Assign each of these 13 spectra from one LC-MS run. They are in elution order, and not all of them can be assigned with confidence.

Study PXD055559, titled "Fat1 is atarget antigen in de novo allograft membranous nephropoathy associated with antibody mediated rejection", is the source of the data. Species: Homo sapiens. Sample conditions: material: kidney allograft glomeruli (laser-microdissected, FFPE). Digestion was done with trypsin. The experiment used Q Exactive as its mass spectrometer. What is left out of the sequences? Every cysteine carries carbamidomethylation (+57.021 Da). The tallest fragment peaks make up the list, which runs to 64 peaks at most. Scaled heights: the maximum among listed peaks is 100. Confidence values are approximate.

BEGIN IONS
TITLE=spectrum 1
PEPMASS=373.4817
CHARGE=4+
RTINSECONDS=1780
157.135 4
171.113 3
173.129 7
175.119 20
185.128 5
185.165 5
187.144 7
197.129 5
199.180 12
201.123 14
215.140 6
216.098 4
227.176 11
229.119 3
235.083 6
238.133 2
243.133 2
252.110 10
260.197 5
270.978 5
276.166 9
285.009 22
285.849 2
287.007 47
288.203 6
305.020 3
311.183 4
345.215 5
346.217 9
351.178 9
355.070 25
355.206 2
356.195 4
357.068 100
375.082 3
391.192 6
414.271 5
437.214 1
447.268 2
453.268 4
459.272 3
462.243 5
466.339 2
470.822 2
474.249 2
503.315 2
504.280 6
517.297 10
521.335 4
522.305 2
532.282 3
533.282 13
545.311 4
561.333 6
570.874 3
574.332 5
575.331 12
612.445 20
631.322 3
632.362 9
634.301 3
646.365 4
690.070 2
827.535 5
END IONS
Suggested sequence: VNHVTLSQPK[Dimethyl]IVK (30%); or VNHVTLSQPKIVK[Dimethyl] (5%)
Labelled peaks (top candidate):
| m/z | ion |
|---|---|
| 351.178 | b3 |
| 414.271 | y7^2 |
| 521.335 | y9^2 |
| 533.282 | b5-H2O |
| 570.874 | y10^2 |
| 612.445 | y5 |
| 646.365 | b6-H2O |
| 827.535 | y7 |

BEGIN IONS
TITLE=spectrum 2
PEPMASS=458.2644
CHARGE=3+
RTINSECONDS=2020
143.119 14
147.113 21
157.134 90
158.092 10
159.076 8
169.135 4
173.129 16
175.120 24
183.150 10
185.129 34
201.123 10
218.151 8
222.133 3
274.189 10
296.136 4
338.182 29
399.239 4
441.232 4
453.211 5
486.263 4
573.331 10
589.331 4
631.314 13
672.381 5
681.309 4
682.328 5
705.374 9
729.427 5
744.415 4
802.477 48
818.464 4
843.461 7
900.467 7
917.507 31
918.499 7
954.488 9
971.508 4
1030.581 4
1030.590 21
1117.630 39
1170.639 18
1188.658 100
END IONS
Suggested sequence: ALASIDSK[Methyl]LNQAK (85%)
Theoretical neutral mass: 1371.7722 Da; Precursor mass error: -0.6 ppm; Organism: Homo sapiens; Order taken from the database: A1-L2, S7-K8, L9-Q11
Labelled peaks:
| m/z | ion |
|---|---|
| 147.113 | y1 |
| 157.134 | a2 |
| 159.076 | int. AS |
| 185.129 | b2 |
| 201.123 | y2-NH3 |
| 218.151 | y2 |
| 573.331 | y5 |
| 802.477 | y7 |
| 900.467 | y8-NH3 |
| 917.507 | y8 |
| 1030.590 | y9 |
| 1117.630 | y10 |
| 1170.639 | y11-H2O |
| 1188.658 | y11 |

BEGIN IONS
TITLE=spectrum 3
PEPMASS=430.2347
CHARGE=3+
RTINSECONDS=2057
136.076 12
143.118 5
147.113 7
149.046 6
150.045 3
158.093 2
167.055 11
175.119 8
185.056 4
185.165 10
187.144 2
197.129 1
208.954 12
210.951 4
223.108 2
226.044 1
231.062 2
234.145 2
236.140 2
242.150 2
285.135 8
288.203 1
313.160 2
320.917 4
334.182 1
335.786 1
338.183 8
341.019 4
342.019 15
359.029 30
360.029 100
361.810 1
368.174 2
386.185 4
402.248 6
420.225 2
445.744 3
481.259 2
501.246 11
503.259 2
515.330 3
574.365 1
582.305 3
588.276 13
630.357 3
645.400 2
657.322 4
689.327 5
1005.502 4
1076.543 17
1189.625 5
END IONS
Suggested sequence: VIADNVK[Methyl]DWSK (30%); or VIADNVKD[Methyl]WSK (5%)
Labelled peaks (top candidate):
| m/z | ion |
|---|---|
| 147.113 | y1 |
| 185.165 | a2 |
| 234.145 | y2 |
| 420.225 | y3 |
| 445.744 | y7^2 |
| 503.259 | y8^2 |
| 1005.502 | y8 |
| 1076.543 | y9 |
| 1189.625 | y10 |

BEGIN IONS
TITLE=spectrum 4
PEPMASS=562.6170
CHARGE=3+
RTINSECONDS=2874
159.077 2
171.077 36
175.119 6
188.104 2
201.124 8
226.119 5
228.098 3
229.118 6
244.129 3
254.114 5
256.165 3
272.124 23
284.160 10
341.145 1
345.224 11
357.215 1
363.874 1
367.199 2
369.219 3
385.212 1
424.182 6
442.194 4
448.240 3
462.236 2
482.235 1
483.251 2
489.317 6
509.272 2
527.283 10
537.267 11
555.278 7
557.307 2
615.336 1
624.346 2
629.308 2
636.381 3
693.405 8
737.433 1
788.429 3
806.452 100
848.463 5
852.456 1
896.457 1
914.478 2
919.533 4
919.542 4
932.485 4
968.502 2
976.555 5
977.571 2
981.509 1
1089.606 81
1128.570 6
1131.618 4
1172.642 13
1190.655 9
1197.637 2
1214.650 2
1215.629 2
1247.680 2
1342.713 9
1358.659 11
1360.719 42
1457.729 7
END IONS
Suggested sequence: VEVTEFEDIK[Methyl]SGYR (40%)
Labelled peaks:
| m/z | ion |
|---|---|
| 175.119 | y1 |
| 201.124 | a2 |
| 229.118 | b2 |
| 369.219 | y6^2 |
| 482.235 | y4 |
| 624.346 | y5 |
| 629.308 | y10^2 |
| 737.433 | y6 |
| 852.456 | y7 |
| 981.509 | y8 |
| 1128.570 | y9 |
| 1358.659 | y11 |
| 1457.729 | y12 |

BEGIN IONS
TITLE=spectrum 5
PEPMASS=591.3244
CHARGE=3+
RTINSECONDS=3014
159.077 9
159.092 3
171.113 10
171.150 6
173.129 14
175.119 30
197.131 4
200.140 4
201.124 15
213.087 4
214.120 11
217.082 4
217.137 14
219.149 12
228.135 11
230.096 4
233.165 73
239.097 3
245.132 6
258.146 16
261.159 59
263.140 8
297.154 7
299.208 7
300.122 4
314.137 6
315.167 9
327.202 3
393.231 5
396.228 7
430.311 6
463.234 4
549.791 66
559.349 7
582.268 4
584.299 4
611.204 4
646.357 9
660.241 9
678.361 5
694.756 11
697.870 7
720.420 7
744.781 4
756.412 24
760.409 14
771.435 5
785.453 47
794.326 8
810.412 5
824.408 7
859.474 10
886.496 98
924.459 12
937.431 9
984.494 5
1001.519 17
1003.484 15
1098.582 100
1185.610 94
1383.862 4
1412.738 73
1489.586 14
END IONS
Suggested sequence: IFVGGLSPDTPEEK[Methyl]IR (85%)
Theoretical neutral mass: 1770.9516 Da; Precursor mass error: -0.1 ppm; Organism: Homo sapiens; Order taken from the database: I1-F2, G5-L6, P11-E12, K14-I15
Labelled peaks:
| m/z | ion |
|---|---|
| 171.113 | int. GL |
| 173.129 | int. LS-CO |
| 175.119 | y1 |
| 201.124 | int. LS |
| 213.087 | int. PD |
| 214.120 | int. VGG |
| 217.082 | int. DT |
| 228.135 | int. GGL |
| 233.165 | a2 |
| 258.146 | int. GLS |
| 261.159 | b2 |
| 314.137 | int. PDT |
| 315.167 | int. GGLS |
| 327.202 | int. VGGL |
| 393.231 | y6^2 |
| 430.311 | y3 |
| 549.791 | y9^2 |
| 559.349 | y4 |
| 584.299 | y10-H2O^2 |
| 678.361 | y12^2 |
| 697.870 | y13-H2O^2 |
| 756.412 | y14^2 |
| 771.435 | b8 |
| 785.453 | y6 |
| 886.496 | y7 |
| 984.494 | y8-NH3 |
| 1001.519 | y8 |
| 1098.582 | y9 |
| 1185.610 | y10 |
| 1412.738 | y13 |

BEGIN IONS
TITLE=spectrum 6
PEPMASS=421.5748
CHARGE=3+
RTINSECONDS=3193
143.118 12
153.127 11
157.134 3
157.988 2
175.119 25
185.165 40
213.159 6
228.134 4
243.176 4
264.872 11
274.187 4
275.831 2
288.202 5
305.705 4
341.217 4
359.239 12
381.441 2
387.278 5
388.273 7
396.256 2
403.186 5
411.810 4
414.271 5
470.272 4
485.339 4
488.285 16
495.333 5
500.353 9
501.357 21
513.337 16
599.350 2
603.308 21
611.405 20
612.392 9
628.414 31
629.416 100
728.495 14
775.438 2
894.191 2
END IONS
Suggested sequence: GLK[Methyl]TVFDEAIR (85%)
Theoretical neutral mass: 1261.7030 Da; Precursor mass error: -0.4 ppm; Order taken from the database: G1-T4
Labelled peaks:
| m/z | ion |
|---|---|
| 143.118 | a2 |
| 175.119 | y1 |
| 288.202 | y2 |
| 359.239 | y3 |
| 396.256 | b4-H2O |
| 414.271 | b4 |
| 470.272 | y4-H2O |
| 488.285 | y4 |
| 495.333 | b5-H2O |
| 513.337 | b5 |
| 603.308 | y5 |
| 775.438 | b7 |

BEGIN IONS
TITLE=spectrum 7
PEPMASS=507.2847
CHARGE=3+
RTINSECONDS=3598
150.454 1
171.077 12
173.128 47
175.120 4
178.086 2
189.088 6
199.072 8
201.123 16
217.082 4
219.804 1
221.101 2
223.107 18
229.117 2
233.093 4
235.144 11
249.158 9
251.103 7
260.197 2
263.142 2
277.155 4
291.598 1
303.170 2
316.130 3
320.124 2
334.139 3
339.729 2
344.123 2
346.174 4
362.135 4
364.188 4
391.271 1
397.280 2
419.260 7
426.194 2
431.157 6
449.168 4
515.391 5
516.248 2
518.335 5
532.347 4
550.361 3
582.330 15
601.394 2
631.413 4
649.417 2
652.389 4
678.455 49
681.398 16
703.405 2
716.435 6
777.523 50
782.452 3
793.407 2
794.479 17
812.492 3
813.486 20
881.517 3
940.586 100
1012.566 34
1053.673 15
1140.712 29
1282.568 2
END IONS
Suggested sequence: ESYSIYVYK[Dimethyl]VLK (85%)
Theoretical neutral mass: 1518.8334 Da; Precursor mass error: -0.7 ppm; Order taken from the database: E1-S2, K9-V10, L11-K12
Labelled peaks:
| m/z | ion |
|---|---|
| 173.128 | int. SI-CO |
| 189.088 | a2 |
| 199.072 | b2-H2O |
| 201.123 | int. SI |
| 217.082 | b2 |
| 223.107 | int. SY-CO |
| 233.093 | int. SY-H2O |
| 249.158 | int. IY-CO |
| 251.103 | int. SY |
| 260.197 | y2 |
| 277.155 | int. IY |
| 339.729 | y5^2 |
| 346.174 | int. YSI-H2O |
| 362.135 | b3-H2O |
| 364.188 | int. YSI |
| 449.168 | b4-H2O |
| 515.391 | y4 |
| 518.335 | int. VYK[Dimethyl]V |
| 532.347 | int. YK[Dimethyl]VL |
| 582.330 | int. YVYK[Dimethyl] |
| 652.389 | y10^2 |
| 678.455 | y5 |
| 777.523 | y6 |
| 940.586 | y7 |
| 1053.673 | y8 |
| 1140.712 | y9 |

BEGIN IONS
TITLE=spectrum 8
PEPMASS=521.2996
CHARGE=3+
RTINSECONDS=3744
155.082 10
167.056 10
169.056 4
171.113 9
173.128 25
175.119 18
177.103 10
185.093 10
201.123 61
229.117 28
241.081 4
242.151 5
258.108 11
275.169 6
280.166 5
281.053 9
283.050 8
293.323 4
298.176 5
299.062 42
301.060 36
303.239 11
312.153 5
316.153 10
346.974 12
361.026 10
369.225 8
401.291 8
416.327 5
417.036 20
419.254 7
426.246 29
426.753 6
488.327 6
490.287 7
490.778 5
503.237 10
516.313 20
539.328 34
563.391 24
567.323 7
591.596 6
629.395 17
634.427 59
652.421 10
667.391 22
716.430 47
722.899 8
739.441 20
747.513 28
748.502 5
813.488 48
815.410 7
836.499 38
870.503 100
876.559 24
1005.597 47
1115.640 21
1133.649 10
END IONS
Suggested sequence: VESLQEEIAFLK[Dimethyl]K (80%); or VESLQEEIAFLKK[Dimethyl] (10%)
Organism: Homo sapiens
Labelled peaks (top candidate):
| m/z | ion |
|---|---|
| 201.123 | a2 |
| 229.117 | b2 |
| 303.239 | y2 |
| 316.153 | b3 |
| 416.327 | y3 |
| 563.391 | y4 |
| 567.323 | y9^2 |
| 634.427 | y5 |
| 667.391 | y11^2 |
| 722.899 | y12-H2O^2 |
| 747.513 | y6 |
| 876.559 | y7 |
| 1005.597 | y8 |
| 1115.640 | y9-H2O |
| 1133.649 | y9 |

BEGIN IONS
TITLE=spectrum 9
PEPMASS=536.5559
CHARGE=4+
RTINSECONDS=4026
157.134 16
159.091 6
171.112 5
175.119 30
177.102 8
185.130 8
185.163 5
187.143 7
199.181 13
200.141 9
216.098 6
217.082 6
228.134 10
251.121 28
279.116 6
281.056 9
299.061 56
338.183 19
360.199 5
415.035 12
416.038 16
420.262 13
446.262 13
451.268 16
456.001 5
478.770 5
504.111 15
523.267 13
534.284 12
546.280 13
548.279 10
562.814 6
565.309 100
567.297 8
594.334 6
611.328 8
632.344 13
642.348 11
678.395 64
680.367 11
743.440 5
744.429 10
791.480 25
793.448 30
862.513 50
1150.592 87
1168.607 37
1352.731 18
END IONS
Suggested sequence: LHNK[Methyl]PTFSQTIALLNIYR (75%)
Labelled peaks:
| m/z | ion |
|---|---|
| 157.134 | int. IA-CO |
| 175.119 | y1 |
| 185.130 | int. IA |
| 200.141 | int. LN-CO |
| 216.098 | int. SQ |
| 228.134 | int. LN |
| 338.183 | y2 |
| 451.268 | y3 |
| 534.284 | b9^2 |
| 548.279 | y4-NH3 |
| 565.309 | y4 |
| 594.334 | y10-NH3^2 |
| 632.344 | b11-H2O^2 |
| 678.395 | y5 |
| 791.480 | y6 |
| 862.513 | y7 |
| 1150.592 | b10-H2O |
| 1168.607 | b10 |
| 1352.731 | b12 |

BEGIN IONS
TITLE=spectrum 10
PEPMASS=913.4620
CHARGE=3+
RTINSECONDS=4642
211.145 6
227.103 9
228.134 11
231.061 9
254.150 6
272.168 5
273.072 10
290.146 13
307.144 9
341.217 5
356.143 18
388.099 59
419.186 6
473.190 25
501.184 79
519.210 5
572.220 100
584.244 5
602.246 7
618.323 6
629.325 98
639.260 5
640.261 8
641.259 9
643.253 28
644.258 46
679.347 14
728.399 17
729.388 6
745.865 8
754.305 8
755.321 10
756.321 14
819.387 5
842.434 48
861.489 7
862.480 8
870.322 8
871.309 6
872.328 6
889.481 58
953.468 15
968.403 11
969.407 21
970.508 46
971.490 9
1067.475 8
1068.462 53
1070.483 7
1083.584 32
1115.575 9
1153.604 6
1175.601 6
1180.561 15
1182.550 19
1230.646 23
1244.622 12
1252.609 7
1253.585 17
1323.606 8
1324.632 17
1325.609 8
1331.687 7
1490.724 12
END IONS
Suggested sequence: EK[Methyl]PYFPIPEEYTFIQNVPLEDR (70%); or E[Methyl]KPYFPIPEEYTFIQNVPLEDR (15%)
Organism: Homo sapiens
Labelled peaks (top candidate):
| m/z | ion |
|---|---|
| 254.150 | b2-H2O |
| 290.146 | y2 |
| 341.217 | a3 |
| 356.143 | int. PEE |
| 419.186 | y3 |
| 519.210 | int. PEEY |
| 629.325 | y5 |
| 679.347 | b5 |
| 728.399 | y6 |
| 745.865 | b12-H2O^2 |
| 819.387 | b13-H2O^2 |
| 842.434 | y7 |
| 861.489 | a7 |
| 889.481 | b7 |
| 953.468 | y8-NH3 |
| 970.508 | y8 |
| 1083.584 | y9 |
| 1115.575 | b9 |
| 1230.646 | y10 |
| 1244.622 | b10 |
| 1331.687 | y11 |
| 1490.724 | b12-H2O |

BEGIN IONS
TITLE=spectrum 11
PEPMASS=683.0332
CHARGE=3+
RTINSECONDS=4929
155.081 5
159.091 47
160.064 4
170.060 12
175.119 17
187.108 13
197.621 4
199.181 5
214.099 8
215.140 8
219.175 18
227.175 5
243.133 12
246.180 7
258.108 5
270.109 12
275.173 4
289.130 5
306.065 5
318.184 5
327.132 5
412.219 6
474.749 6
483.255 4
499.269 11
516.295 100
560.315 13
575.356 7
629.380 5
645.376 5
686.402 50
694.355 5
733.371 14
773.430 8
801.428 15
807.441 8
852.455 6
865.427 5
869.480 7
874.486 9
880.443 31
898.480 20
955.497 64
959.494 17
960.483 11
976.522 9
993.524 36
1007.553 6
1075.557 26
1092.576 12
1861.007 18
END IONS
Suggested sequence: WNFE[Methyl]K[Methyl]FLVGPDGIPIMR (85%)
Theoretical neutral mass: 2046.0761 Da; Precursor mass error: +0.8 ppm; Organism: Homo sapiens; Order taken from the database: N2-K5, P14-M16
Labelled peaks:
| m/z | ion |
|---|---|
| 155.081 | int. GP |
| 159.091 | immonium W |
| 175.119 | y1 |
| 270.109 | int. GPD |
| 289.130 | y2-NH3 |
| 327.132 | int. GPDG |
| 499.269 | y4-NH3 |
| 516.295 | y4 |
| 629.380 | y5 |
| 686.402 | y6 |
| 733.371 | b5 |
| 801.428 | y7 |
| 880.443 | b6 |
| 898.480 | y8 |
| 955.497 | y9 |
| 993.524 | b7 |
| 1075.557 | b8-NH3 |
| 1092.576 | b8 |
| 1861.007 | y16 |

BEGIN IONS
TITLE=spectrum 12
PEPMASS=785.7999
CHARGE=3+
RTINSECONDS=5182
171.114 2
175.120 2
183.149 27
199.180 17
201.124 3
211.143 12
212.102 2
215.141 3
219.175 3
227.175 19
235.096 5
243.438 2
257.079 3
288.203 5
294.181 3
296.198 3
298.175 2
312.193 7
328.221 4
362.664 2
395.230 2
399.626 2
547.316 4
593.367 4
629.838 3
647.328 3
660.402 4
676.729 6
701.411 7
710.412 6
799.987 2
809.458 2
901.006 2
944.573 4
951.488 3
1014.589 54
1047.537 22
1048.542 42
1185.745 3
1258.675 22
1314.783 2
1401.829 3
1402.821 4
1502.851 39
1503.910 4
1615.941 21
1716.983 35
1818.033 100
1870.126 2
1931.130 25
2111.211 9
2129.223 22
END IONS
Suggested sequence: LLTPITTLTSEQIQK[Dimethyl]LLASTR (85%)
Theoretical neutral mass: 2354.3785 Da; Precursor mass error: -0.3 ppm; Organism: Homo sapiens; Order taken from the database: Q12-I13, Q14-K15, L17-T20
Labelled peaks:
| m/z | ion |
|---|---|
| 175.120 | y1 |
| 183.149 | int. PI-CO |
| 199.180 | a2 |
| 211.143 | int. PI |
| 215.141 | int. LT |
| 227.175 | b2 |
| 294.181 | int. LTP-H2O |
| 312.193 | int. LTP |
| 328.221 | b3 |
| 547.316 | y5 |
| 593.367 | y10^2 |
| 660.402 | y6 |
| 676.729 | y18^3 |
| 701.411 | y12^2 |
| 710.412 | y19^3 |
| 901.006 | y16-NH3^2 |
| 944.573 | y8 |
| 1014.589 | y18^2 |
| 1185.745 | y10 |
| 1314.783 | y11 |
| 1401.829 | y12 |
| 1402.821 | y12 isotope |
| 1502.851 | y13 |
| 1615.941 | y14 |
| 1716.983 | y15 |
| 1818.033 | y16 |
| 1931.130 | y17 |
| 2111.211 | y19-H2O |
| 2129.223 | y19 |

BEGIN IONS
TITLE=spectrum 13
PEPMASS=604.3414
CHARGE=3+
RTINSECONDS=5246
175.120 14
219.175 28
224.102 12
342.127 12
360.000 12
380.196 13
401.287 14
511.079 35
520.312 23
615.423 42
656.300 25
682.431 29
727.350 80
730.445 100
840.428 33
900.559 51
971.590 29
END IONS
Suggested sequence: EHLLM[Dioxidation]ALAGIDTLLIR (85%)
Theoretical neutral mass: 1810.0023 Da; Precursor mass error: +0.1 ppm; Organism: Homo sapiens; Order taken from the database: E1-L3, L4-M5, G9-I10, T12-L13
Labelled peaks:
| m/z | ion |
|---|---|
| 175.120 | y1 |
| 380.196 | b3 |
| 401.287 | y3 |
| 615.423 | y5 |
| 656.300 | b5 |
| 727.350 | b6 |
| 730.445 | y6 |
| 840.428 | b7 |
| 900.559 | y8 |
| 971.590 | y9 |